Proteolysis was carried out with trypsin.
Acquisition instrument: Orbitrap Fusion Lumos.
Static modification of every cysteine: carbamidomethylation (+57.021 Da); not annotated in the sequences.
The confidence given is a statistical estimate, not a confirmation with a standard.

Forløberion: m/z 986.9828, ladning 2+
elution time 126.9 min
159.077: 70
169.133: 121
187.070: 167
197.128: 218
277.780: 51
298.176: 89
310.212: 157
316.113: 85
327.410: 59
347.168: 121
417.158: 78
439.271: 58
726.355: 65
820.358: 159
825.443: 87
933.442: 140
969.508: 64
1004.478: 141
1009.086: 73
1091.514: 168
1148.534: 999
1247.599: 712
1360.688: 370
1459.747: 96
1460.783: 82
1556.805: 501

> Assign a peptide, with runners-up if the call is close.
* GEETPVIVGSALCALEGRD, 99%

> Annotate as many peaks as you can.
1148.534 -> y11, 1247.599 -> y12, 1556.805 -> y15, 1360.688 -> y13, 197.128 -> PV internal, 1091.514 -> y10, 187.070 -> b2, 820.358 -> y7, 310.212 -> PVI internal, 1004.478 -> y9, 933.442 -> y8, 347.168 -> y3, 169.133 -> PV-CO internal, 1459.747 -> y14, 298.176 -> TPV internal, 316.113 -> b3, 417.158 -> b4, 159.077 -> a2, 726.355 -> b7

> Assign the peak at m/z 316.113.
The signal at m/z 316.113 corresponds to b3, namely the first 3 residues (GEE), charge 1+.

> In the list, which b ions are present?
b2, b3, b4 and b7.